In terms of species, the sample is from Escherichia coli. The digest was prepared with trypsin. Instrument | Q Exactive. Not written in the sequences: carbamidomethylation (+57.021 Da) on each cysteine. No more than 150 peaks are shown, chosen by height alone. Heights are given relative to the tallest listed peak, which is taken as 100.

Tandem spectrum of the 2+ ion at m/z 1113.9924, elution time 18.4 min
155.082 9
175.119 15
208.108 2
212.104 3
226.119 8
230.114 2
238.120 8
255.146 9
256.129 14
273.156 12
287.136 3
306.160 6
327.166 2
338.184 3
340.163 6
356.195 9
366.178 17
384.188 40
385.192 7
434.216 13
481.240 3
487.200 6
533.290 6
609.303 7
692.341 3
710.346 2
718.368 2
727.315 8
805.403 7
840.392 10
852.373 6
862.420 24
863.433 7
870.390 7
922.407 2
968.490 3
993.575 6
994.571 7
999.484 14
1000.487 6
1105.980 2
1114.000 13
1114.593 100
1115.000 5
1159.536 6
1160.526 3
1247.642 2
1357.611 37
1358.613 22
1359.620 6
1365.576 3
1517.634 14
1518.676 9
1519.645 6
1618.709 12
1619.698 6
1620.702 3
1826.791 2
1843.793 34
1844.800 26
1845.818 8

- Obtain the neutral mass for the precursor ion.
  First m/z − 1.00728, then × 2: 2225.970 Da.

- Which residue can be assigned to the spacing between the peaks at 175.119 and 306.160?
  Observed 131.041, residue mass 131.040, matched to methionine (M).

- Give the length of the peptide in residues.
  It has 20 residues.

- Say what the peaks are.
  155.082 (b2), 175.119 (y1), 212.104 (internal-TQ-H2O), 226.119 (internal-QP), 230.114 (internal-TQ), 238.120 (b3-H2O), 256.129 (b3), 287.136 (internal-GTQ), 306.160 (y2), 327.166 (internal-TQP), 356.195 (a4), 366.178 (b4-H2O), 384.188 (b4), 385.192 (b4 iso1), 434.216 (y3), 481.240 (b5), 487.200 (internal-PQTC), 533.290 (y4), 609.303 (b6), 692.341 (b7-H2O), 710.346 (b7), 718.368 (y6), 805.403 (y7), 852.373 (b8-H2O), 862.420 (y8), 870.390 (b8), 922.407 (y16²⁺), 999.484 (y9), 1000.487 (y9 iso1), 1114.000 (prec²⁺), 1357.611 (y12), 1358.613 (y12 iso1), 1359.620 (y12 iso2), 1365.576 (b12), 1517.634 (y13), 1618.709 (y14), 1826.791 (y16-NH3), 1843.793 (y16), 1844.800 (y16 iso1), 1845.818 (y16 iso2)

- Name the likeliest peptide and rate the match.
  PGTQPQTCPTCHGSGQVQMR
Assignment confidence: 99%